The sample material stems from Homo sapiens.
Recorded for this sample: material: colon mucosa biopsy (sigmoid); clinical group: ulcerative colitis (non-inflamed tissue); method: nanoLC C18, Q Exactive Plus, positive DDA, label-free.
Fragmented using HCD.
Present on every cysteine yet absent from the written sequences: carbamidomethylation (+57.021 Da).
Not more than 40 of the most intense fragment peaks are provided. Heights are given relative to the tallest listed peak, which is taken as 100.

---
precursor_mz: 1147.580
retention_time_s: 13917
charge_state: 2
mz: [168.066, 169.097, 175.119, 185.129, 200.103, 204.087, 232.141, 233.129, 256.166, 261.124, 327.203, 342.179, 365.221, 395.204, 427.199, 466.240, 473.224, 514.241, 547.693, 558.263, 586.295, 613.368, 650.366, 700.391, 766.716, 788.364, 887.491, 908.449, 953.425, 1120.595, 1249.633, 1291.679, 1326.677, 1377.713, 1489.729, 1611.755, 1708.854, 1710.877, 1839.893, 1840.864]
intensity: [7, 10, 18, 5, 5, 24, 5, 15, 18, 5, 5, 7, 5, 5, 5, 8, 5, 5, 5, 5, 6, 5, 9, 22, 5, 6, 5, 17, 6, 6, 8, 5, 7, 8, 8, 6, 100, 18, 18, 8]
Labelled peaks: y1 +R = 175.12 | y2 +G = 232.14 | y3 +Y = 395.20 | y4 +A = 466.24 | y6 +AI = 650.37 | y8 +EE = 908.45 | y10 +LV = 1120.60 | y11 +E = 1249.63 | y12 +Q = 1377.71 | y15 +PAY = 1708.85 | y16 +M = 1839.89 | b2 +LA = 185.13 | b3 +A = 256.17 | b4 +A = 327.20 | int. PA = 169.10 | int. AQ = 200.10 | int. AAAQ = 342.18
Proposed sequence: LAAAQMPAYQELVEEAIAYGR
Match probability: 0.99
Alternative assignments: none
Matched intensity: 57%; Bond coverage: 14 of 20; Species: Homo sapiens; Precursor neutral mass: 2293.145 Da; Residues the ladder does not order: L1-A2, P7-Y9, L12-V13, A16-I17